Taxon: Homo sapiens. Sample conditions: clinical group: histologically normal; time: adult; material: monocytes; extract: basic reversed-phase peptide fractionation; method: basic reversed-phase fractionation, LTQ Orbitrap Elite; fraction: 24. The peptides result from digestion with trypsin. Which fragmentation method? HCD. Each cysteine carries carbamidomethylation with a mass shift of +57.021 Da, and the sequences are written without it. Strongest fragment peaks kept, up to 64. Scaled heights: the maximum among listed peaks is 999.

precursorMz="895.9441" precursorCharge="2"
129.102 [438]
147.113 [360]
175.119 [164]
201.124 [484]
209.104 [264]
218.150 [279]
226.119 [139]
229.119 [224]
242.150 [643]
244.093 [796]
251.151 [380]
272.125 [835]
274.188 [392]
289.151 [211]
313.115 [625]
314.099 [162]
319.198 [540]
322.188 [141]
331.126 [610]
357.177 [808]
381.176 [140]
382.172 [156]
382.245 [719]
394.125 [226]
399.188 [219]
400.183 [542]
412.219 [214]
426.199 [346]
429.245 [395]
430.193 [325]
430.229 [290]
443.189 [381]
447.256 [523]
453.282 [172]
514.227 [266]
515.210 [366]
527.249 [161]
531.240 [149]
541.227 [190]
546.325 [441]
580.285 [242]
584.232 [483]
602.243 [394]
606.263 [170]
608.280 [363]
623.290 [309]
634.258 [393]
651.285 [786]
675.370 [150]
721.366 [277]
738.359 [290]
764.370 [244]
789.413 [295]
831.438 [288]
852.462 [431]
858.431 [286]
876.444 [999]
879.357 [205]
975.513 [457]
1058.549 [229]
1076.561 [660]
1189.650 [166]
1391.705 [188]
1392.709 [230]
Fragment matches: y1 at 147.113, y2 at 218.150, y3 at 319.198, y4 at 447.256, y5 at 546.325, y6 at 675.370, y7 at 789.413, y8 at 876.444, y9 at 975.513, y10 at 1076.561, y11 at 1189.650, y13 at 1391.705, b2 at 272.125, b3 at 400.183, b4 at 515.210, b5 at 602.243, y1-H2O at 129.102, y2-NH3 at 201.124, y4-H2O at 429.245, y4-NH3 at 430.229, y8-H2O at 858.431, y10-H2O at 1058.549, b3-H2O at 382.172, b5-H2O at 584.232, EV internal at 229.119, IQ internal at 242.150, QD internal at 244.093, QDS-H2O internal at 313.115, QDS internal at 331.126, IQD internal at 357.177, VSNE internal at 430.193, y13 13C at 1392.709
What it could be:
1. (carb)-DIQDSLTVSNEVQTAK - 0.99
Modified residues: carbamylation on the N-terminus
Formula: C73H123N21O31
Calculated monoisotopic mass: 1789.8694 Da
Error: +2.4 ppm
Species: Homo sapiens
Measured neutral mass: 1789.874 Da
Stretches of unproven order: D1-I2